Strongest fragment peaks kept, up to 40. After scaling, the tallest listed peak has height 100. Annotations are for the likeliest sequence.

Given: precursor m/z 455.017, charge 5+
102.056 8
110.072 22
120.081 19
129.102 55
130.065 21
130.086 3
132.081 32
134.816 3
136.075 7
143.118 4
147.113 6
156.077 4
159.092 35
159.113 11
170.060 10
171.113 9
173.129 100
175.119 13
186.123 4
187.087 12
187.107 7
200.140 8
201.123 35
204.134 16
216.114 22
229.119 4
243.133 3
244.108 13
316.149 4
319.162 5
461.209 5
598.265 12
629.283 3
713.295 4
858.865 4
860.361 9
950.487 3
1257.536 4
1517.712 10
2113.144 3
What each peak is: immonium W (159.09); immonium H (110.07); immonium F (120.08); y1 (175.12); y5 (598.27); y7 (860.36); b2 (171.11); immonium E (102.06); immonium Y (136.08); y4 (461.21); a2 (143.12); y6 (713.30); y10 (1257.54)
Possible identities:
1) LGWSLEEAKPYHFDHNGDR	highly likely, 90%
Explained intensity: 27% | Bond coverage: 7 of 18 | Source protein: Sulfite reductase [NADPH] hemoprotein beta-component (cysI, O32213) | Residues: 327-345 | Protein's organism: Bacillus subtilis

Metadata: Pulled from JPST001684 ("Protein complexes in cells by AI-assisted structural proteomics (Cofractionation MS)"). Organism of origin: Bacillus subtilis subsp. subtilis str. 168. Experimental condition: strain: 168. Digestion enzyme: trypsin. Data acquired on Q Exactive.